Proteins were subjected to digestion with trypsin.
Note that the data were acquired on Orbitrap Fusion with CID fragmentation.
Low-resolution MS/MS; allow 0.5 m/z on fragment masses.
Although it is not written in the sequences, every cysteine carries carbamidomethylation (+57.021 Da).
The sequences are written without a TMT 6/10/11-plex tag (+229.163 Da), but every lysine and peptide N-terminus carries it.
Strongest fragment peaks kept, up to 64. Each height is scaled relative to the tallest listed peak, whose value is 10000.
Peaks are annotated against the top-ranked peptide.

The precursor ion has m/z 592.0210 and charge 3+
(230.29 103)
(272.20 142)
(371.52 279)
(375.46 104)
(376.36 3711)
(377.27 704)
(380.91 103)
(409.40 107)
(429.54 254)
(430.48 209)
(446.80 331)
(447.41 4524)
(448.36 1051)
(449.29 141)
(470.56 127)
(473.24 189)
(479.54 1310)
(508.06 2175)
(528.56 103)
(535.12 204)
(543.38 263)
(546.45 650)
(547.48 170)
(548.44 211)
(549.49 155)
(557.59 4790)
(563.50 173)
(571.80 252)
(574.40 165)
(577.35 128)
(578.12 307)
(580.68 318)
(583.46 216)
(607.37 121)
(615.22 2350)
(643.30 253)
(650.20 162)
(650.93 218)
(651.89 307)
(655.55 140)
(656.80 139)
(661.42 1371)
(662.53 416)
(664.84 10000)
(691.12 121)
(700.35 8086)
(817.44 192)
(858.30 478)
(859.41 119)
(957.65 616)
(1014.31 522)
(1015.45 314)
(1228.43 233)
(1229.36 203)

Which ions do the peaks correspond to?
376.36 y1 +K, 447.41 y2 +A, 546.45 y3 +V, 661.42 y4 +D, 957.65 b7, 479.54 b7 2+, 508.06 b8 2+ +G, 557.59 b9 2+ +V, 615.22 b10 2+ +D, 664.84 b11 2+ +V, 700.35 b12 2+ +A, 548.44 b9-H2O 2+, 377.27 y1 13C, 448.36 y2 13C, 547.48 y3 13C, 662.53 y4 13C

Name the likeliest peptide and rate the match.
ATLVDEVGVDVAK
Probability: 0.90
Could also be: -